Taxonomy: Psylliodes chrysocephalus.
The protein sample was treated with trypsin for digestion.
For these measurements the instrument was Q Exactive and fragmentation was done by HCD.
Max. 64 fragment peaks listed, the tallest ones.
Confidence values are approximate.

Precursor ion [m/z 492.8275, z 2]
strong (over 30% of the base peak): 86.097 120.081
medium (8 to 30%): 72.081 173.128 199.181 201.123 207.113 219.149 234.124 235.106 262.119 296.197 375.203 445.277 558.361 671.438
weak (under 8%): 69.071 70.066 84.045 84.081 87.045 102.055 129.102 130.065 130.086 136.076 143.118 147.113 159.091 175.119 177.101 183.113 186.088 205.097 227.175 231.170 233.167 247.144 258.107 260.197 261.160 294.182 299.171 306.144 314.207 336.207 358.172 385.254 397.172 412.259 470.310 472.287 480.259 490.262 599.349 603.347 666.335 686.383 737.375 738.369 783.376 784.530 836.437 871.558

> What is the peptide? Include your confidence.
1. LSIIIGQIK | confident, 99%

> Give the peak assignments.
- 84.045: imm Q-NH3
- 84.081: imm K-NH3
- 86.097: imm L/I
- 129.102: y1-H2O
- 130.086: y1-NH3
- 147.113: y1
- 173.128: a2
- 183.113: b2-H2O
- 186.088: GQ internal
- 199.181: II-CO internal
- 201.123: b2
- 227.175: II internal
- 260.197: y2
- 296.197: b3-H2O
- 299.171: IGQ internal
- 314.207: b3
- 445.277: y4
- 558.361: y5
- 784.530: y7
- 871.558: y8

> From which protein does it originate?
Ubiquitin carboxyl-terminal hydrolase 47 (PSYICH_LOCUS417, A0A9P0G1X7), residues 90 to 98.